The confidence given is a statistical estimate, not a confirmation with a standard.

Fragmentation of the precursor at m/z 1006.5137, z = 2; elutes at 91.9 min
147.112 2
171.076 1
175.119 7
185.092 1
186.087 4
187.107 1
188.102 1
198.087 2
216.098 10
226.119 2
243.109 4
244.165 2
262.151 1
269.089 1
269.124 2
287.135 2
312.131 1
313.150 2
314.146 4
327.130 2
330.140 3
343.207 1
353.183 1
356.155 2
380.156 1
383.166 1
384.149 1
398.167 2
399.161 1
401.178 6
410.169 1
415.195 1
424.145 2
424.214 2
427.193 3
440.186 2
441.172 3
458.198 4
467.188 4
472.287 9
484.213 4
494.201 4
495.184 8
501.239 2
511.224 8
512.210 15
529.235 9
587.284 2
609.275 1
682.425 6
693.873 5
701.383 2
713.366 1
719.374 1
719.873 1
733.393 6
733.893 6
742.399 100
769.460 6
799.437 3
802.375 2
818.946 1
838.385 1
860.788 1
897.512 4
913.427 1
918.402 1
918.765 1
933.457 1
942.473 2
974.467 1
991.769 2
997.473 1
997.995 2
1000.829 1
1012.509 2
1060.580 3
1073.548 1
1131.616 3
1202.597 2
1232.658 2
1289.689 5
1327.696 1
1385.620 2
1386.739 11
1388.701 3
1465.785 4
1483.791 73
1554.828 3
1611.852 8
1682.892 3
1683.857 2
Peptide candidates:
1. NTNAGAPPGTAYQSPLPLSR (high)
Modified residues: none
Precursor error: +0.3 ppm
Explained intensity: 81%
Protein: 2-oxoglutarate dehydrogenase complex component E1 (OGDH, Q02218)
Residues: 82-101
Organism: Homo sapiens
Precursor neutral mass: 2011.013 Da
Order not fixed by the main ion series: N1-T2, P15-L16, P17-L18
Annotation:
y1	175.119
int SP	185.092
int NA	186.087
a2	188.102
b2-H2O	198.087
b2	216.098
int GAP	226.119
int NAG	243.109
y2	262.151
int TNA-H2O	269.124
int TNA	287.135
b3-H2O	312.131
int QSP	313.150
int NAGA	314.146
b3	330.140
int PPGT	353.183
b4-H2O	383.166
b4-NH3	384.149
b4	401.178
b5-H2O	440.186
b5-NH3	441.172
b5	458.198
y4	472.287
a6	501.239
b6-H2O	511.224
b6-NH3	512.210
b6	529.235
int PPGTAY	587.284
y6	682.425
y13++	693.873
y14-H2O++	733.393
y14-H2O++ isotope	733.893
y14++	742.399
y7	769.460
y8	897.512
parent-NH3++	997.995
y9	1060.580
y10	1131.616
y11	1232.658
y12	1289.689
y13	1386.739
y14-H2O	1465.785
y14	1483.791
y15	1554.828
y16	1611.852
y17	1682.892

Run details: The study covers Homo sapiens and Mus musculus. The digestion used trypsin. Note that the instrument was Q Exactive.